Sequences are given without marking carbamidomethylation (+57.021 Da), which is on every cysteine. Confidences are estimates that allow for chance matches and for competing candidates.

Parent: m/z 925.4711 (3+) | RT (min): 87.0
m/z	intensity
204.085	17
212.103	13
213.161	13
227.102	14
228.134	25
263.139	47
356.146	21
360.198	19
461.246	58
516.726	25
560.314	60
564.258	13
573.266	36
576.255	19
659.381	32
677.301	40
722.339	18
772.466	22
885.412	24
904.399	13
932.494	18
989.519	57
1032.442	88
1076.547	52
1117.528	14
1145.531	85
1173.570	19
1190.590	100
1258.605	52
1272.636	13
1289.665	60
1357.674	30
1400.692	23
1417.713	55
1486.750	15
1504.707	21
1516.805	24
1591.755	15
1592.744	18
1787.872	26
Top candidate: YAHGFTPEELLVQVNSGCLVVTGQR
How sure: confident, 99%
Calculated monoisotopic mass: 2773.3857 Da | Error: +2.1 ppm | Share of listed intensity explained: 81% | Backbone bonds with an ion: 16 of 24 | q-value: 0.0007 | Protein match: Heat shock protein beta-9 (JEQ12_002744, A0A6P7EJ40) | Residues: 59-83 | Protein's organism: Ovis aries | Measured neutral mass: 2773.391 Da | Specificity: one end was not made by the enzyme
Explained peaks: 360.198 y3; 461.246 y4; 560.314 y5; 659.381 y6; 772.466 y7; 932.494 y8; 989.519 y9; 1076.547 y10; 1190.590 y11; 1289.665 y12; 1417.713 y13; 576.255 b5; 677.301 b6; 1032.442 b9; 516.726 b9^2+; 1145.531 b10; 573.266 b10^2+; 1258.605 b11; 1357.674 b12; 1173.570 y11-NH3; 1272.636 y12-NH3; 1400.692 y13-NH3; 564.258 b10-H2O^2+; 1117.528 a10; 213.161 int LV; 227.102 int PE; 228.134 int VQ; 356.146 int PEE

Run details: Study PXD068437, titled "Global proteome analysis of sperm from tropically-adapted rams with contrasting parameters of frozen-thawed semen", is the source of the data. Source species: Ovis aries. Experimental condition: strain: hair sheep. The digestion used trypsin. Data were collected on Q Exactive Plus.